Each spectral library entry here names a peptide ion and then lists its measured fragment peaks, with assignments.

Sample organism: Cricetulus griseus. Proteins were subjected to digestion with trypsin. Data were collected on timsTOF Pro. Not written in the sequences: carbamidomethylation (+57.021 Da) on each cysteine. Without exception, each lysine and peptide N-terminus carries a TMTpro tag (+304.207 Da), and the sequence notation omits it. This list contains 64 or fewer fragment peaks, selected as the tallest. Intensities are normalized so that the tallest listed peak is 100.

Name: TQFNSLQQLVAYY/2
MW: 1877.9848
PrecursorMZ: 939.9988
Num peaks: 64
101.07 7 immonium Q
119.05 3
120.08 26 immonium F
136.08 49 immonium Y
143.12 5
146.09 10
155.10 7
185.15 7
187.10 4
197.14 3
253.24 24
255.25 25
257.13 3
257.25 38
259.26 40
263.28 37
265.28 32
313.22 4
317.17 4
333.17 3
345.26 9
349.23 3
363.16 4
412.23 3
413.22 3
534.32 6 b_2
553.30 4
553.79 9
652.39 3
681.38 6 b_3
742.36 4
751.38 3
768.37 4
790.46 3
795.43 14 b_4
854.47 3 a_5
864.45 13 b_5-H2O
882.46 17 b_5
883.48 12
896.46 6
913.48 4
949.53 4
977.55 14 b_6-H2O
987.60 3
995.55 47 b_6
1025.52 8
1096.55 5
1123.61 36 b_7
1140.63 10
1215.64 3
1233.65 13 b_8-H2O
1251.65 96 b_8
1319.69 4
1336.70 9
1346.76 7 b_9-H2O
1364.77 100 b_9
1463.83 18 b_10
1484.72 4
1502.77 3
1533.83 3
1595.87 3
1711.99 4
1876.05 13
1879.11 28
Assignment confidence: 0.99

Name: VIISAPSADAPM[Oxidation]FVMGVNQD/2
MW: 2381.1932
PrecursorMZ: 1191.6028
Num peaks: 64
110.07 8
112.06 7
120.08 30 immonium F
153.10 13
161.08 6
181.10 17
185.10 8
189.07 7 int. MG
201.09 6
245.09 20
251.25 41
255.25 72
259.26 68
263.27 72
265.28 99
277.10 6
349.24 7
376.15 28 y_3
392.17 8
404.29 10
442.17 6
475.21 9 y_4
491.23 9
515.21 11 y_5-NH3
517.37 10 b_2
532.25 14
622.27 10
629.30 7
630.45 31 b_3
648.24 8
663.27 65 y_6
679.29 8
717.48 14 b_4
728.41 9
762.34 15 y_7
770.51 8 b_5-H2O
788.52 66 b_5
796.97 10
851.46 10
892.42 12
906.46 7
908.38 6
955.00 21
964.41 7
1020.47 12
1043.64 19 b_8
1125.09 10
1153.48 25 y_10
1158.66 10 b_9
1183.11 7
1193.30 53
1193.63 80
1229.70 100 b_10
1326.76 13 b_11
1473.79 54 b_12
1529.86 9
1620.86 71 b_13
1691.93 8 a_14
1719.93 58 b_14
1850.97 18 b_15
1957.98 13
2208.08 6
2250.19 36
2286.13 6
Assignment confidence: 0.90
Lower-ranked matches: VIISAPSADAP[Oxidation]MFVMGVNQD 0.05